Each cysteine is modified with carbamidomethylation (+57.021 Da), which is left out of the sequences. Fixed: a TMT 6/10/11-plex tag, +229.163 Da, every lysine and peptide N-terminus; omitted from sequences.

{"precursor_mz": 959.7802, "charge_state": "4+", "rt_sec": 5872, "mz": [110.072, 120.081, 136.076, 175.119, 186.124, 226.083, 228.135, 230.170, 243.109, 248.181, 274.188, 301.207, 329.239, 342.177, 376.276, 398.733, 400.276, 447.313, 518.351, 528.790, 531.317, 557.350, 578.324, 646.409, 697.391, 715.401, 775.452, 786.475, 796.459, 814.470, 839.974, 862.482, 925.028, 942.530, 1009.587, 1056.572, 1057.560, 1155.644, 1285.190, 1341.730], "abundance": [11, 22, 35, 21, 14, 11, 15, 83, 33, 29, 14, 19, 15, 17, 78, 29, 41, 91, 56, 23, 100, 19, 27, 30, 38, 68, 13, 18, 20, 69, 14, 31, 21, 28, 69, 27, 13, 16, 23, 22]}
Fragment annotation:
120.081	immonium F
136.076	immonium Y
228.135	VQ internal
230.170	cleaved tag
243.109	QN internal
301.207	b1
342.177	VQN internal
376.276	y1
400.276	b2
447.313	y2
518.351	y3
531.317	b3
646.409	y4
697.391	b5-H2O
715.401	b5
775.452	y5
786.475	a6
796.459	b6-H2O
814.470	b6
862.482	y6
942.530	b7
1009.587	y16^2+
1056.572	b8
1155.644	b9
Candidates, best first:
- AVMPSVQNVLNGTYDPLARPVFIYVSEQAAK (99%)
Calculated monoisotopic mass: 3835.0748 Da | Explained intensity: 77% | Backbone bonds with an ion: 15 of 30 | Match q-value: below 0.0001 | Organism: Synechococcus elongatus | Neutral mass: 3835.092 Da | Order not fixed by the main ion series: P4-S5, L10-D15, P16-V25

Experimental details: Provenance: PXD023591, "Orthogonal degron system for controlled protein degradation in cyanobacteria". Species sampled: Synechococcus elongatus PCC 7942 = FACHB-805. Proteolytic enzyme: trypsin.